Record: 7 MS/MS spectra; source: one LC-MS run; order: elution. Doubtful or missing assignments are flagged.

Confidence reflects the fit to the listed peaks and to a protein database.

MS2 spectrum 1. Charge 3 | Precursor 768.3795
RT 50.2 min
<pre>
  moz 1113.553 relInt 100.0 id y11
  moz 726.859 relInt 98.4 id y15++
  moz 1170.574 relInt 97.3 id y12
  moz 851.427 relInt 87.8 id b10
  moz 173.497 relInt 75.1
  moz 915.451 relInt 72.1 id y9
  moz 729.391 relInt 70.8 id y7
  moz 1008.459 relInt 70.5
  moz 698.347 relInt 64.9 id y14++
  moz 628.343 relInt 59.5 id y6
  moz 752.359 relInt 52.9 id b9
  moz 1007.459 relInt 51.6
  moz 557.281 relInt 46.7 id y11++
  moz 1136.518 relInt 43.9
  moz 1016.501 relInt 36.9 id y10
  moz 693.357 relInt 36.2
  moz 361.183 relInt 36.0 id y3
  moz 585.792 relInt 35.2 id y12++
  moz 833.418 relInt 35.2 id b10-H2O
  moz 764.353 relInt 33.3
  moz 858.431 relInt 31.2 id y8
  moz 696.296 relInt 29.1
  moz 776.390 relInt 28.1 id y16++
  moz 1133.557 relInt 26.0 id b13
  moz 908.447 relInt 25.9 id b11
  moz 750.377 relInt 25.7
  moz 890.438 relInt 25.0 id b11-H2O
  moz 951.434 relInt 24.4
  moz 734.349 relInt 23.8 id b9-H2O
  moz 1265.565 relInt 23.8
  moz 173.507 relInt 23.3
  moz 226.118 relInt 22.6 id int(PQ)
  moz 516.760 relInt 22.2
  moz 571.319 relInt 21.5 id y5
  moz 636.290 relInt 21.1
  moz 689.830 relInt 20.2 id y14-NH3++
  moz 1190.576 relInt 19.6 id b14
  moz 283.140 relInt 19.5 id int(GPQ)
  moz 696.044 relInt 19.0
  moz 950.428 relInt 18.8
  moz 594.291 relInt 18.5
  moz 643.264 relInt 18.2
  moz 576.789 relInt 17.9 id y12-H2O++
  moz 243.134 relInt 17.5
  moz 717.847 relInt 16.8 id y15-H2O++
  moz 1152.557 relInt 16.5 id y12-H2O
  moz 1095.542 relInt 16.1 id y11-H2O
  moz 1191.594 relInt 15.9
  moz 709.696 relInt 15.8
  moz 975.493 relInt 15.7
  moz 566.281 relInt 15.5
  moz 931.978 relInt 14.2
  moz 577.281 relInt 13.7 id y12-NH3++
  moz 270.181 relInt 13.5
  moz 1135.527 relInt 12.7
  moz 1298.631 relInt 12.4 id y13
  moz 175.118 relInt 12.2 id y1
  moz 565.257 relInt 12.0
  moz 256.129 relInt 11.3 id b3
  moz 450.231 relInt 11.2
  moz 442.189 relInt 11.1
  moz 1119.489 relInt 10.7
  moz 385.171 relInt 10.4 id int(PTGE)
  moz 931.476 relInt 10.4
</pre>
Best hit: TGPP[Oxidation]GP[Oxidation]GGVVGPQGPTGETGPIGER (45%) or TGP[Oxidation]P[Oxidation]GPGGVVGPQGPTGETGPIGER (25%)
Positional isomers that this scan does not fully resolve.

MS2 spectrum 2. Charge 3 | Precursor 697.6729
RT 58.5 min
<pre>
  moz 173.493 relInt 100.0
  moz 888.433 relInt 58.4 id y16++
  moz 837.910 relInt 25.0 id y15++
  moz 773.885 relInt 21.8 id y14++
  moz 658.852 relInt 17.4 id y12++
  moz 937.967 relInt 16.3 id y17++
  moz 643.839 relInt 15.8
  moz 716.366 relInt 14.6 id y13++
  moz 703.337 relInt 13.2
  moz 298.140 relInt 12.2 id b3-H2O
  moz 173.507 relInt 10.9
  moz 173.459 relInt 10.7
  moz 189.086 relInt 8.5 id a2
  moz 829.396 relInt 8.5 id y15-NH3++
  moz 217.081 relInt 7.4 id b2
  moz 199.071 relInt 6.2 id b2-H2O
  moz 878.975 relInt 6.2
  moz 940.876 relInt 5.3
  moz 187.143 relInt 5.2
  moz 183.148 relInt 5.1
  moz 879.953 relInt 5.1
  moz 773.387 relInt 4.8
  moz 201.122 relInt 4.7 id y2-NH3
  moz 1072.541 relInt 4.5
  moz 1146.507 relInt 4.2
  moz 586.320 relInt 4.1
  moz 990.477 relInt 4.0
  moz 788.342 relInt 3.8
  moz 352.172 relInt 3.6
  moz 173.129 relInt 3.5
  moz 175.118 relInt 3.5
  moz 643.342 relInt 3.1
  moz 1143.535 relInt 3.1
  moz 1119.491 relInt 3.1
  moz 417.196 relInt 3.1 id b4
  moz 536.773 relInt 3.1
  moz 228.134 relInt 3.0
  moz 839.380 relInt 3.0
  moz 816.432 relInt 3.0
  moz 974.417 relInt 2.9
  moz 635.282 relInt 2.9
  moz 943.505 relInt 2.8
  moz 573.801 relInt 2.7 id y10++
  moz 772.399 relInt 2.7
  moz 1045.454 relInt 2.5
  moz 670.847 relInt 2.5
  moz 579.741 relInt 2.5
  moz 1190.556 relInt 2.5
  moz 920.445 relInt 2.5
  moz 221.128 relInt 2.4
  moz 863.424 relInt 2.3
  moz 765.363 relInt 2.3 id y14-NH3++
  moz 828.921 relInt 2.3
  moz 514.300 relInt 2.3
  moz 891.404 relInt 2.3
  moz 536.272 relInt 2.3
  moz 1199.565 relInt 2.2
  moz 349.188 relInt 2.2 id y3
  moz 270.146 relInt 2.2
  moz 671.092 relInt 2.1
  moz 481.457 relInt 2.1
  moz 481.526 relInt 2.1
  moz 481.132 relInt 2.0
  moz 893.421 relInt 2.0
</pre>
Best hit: DTVTQDN[Deamidated]GIRPSSLEQMAK (98%)

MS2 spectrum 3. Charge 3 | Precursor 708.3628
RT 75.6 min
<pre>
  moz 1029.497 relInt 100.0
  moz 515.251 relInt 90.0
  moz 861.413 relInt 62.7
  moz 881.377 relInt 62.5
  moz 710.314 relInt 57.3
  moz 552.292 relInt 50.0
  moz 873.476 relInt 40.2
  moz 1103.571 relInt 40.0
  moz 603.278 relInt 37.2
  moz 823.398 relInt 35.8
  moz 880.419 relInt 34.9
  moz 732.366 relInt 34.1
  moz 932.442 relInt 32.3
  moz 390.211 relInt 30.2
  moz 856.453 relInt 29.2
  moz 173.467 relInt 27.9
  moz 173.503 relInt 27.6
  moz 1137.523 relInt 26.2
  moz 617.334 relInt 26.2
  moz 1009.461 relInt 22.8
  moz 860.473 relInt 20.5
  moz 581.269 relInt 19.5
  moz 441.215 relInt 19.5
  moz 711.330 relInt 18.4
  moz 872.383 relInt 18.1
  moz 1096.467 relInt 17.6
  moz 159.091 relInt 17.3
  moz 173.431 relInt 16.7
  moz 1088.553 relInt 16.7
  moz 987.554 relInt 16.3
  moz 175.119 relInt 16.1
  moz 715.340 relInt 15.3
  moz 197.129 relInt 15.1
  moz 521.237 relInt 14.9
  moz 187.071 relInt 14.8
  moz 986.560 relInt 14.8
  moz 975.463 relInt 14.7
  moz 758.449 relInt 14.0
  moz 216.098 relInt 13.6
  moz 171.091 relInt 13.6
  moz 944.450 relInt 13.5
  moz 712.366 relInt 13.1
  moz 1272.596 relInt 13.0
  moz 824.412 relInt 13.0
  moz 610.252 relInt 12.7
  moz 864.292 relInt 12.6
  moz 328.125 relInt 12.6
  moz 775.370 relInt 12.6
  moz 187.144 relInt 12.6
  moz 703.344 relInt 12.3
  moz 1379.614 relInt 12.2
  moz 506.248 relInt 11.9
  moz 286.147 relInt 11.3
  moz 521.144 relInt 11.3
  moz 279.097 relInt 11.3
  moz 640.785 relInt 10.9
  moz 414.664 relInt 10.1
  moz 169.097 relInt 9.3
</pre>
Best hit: no reliable match

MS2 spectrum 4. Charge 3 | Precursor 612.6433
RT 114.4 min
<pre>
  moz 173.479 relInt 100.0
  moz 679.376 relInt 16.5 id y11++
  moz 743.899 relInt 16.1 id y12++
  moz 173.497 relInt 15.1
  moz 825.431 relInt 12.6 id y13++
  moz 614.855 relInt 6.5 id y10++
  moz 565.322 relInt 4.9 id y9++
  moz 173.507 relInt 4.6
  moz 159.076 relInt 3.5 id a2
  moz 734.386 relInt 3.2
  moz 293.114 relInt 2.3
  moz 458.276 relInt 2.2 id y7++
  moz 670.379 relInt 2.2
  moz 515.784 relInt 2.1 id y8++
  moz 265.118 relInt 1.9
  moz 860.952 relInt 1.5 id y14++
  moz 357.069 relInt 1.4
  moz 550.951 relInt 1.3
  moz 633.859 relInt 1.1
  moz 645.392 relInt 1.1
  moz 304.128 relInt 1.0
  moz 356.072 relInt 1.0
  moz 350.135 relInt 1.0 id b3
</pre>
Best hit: N[Deamidated]AYEEVVDQLETLRR (99%)

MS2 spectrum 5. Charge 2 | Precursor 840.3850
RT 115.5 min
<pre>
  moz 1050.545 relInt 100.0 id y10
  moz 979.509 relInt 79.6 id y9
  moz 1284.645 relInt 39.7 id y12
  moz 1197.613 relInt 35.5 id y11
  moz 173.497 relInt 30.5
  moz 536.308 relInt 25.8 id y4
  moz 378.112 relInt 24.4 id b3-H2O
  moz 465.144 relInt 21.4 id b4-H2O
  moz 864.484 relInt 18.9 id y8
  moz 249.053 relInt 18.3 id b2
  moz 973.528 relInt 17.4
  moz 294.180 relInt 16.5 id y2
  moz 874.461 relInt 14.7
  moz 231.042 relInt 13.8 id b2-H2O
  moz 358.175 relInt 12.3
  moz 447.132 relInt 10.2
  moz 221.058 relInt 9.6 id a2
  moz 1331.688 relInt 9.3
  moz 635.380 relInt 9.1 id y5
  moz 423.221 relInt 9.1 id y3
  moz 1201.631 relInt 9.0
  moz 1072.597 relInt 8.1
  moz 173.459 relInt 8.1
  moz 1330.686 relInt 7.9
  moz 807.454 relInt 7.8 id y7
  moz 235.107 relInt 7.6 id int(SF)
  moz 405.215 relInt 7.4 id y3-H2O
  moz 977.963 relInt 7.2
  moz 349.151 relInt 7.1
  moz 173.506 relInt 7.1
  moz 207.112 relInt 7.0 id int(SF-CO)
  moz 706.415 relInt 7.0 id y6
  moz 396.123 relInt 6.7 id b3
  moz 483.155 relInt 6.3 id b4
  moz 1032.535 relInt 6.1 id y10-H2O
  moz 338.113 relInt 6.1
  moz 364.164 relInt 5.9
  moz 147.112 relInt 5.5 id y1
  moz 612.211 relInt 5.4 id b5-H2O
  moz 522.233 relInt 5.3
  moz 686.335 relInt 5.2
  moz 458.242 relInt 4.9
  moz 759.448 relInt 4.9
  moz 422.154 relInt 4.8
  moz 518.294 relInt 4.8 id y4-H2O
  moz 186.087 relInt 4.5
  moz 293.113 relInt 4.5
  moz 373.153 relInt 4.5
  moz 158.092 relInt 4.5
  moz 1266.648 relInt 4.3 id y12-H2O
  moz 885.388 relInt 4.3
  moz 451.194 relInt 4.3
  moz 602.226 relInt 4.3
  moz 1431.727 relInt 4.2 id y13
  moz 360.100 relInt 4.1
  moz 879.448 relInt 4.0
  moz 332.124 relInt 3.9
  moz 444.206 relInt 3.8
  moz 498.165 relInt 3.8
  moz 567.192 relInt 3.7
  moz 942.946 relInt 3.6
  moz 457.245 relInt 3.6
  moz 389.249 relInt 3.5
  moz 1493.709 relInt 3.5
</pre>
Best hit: C[Carboxymethyl]SFSFAN[Deamidated]GTAVLEFK (99%)

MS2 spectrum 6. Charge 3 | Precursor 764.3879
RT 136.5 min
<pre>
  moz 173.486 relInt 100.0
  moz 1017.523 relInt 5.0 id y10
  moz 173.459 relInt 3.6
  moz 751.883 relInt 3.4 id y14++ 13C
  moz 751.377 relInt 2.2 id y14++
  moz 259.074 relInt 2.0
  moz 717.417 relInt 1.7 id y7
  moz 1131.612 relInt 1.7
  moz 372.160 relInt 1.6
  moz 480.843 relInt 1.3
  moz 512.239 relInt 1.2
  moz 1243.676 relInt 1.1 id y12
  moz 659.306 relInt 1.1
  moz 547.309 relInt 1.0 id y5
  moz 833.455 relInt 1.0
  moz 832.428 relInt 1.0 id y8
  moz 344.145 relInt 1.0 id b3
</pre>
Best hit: EDVFLSVPC[Carboxymethyl]ILGQN[Deamidated]GISDVVK (90%)

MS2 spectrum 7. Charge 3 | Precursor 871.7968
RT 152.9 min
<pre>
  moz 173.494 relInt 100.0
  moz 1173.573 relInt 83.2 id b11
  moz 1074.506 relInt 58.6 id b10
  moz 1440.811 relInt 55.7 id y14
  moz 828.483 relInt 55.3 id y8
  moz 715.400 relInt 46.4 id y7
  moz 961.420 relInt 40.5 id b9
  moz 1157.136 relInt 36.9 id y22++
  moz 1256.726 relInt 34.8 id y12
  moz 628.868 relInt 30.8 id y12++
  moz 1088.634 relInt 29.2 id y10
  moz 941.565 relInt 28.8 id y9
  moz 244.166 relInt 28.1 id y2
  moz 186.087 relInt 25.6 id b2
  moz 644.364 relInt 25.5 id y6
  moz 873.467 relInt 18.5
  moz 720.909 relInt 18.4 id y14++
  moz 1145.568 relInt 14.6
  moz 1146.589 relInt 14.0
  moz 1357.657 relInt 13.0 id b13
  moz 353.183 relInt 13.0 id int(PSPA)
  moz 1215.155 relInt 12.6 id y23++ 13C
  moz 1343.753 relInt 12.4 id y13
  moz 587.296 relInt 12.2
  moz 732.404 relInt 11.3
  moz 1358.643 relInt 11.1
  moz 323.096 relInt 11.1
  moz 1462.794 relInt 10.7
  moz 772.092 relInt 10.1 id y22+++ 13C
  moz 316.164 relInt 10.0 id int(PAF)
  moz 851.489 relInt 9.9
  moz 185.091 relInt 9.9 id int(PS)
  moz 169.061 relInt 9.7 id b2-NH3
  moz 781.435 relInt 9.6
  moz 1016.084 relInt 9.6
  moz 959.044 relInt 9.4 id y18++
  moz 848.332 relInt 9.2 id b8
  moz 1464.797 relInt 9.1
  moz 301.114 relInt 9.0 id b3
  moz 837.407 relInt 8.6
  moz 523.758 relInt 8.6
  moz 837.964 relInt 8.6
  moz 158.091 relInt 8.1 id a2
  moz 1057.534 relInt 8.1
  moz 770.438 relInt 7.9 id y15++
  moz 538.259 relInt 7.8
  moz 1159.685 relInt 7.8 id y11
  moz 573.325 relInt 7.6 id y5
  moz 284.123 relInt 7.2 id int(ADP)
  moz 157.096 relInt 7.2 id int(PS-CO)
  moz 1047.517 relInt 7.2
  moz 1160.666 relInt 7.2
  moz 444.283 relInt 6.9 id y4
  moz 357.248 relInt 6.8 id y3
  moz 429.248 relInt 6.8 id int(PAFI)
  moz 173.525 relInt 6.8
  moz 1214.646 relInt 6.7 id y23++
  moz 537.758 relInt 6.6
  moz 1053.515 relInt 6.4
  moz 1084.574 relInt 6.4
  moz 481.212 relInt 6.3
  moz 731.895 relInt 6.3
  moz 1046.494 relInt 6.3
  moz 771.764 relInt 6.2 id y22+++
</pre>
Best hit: NADPGELELIVPSPAFILAAESLPK plus a sodium ion in place of a proton (+21.982 Da), site not determined (90%)

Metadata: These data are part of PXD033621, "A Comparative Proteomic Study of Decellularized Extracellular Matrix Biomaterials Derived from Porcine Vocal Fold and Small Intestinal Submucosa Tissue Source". The material is from Sus scrofa. Protein digestion was performed with trypsin. The mass spectrometer used for acquisition was Orbitrap Fusion.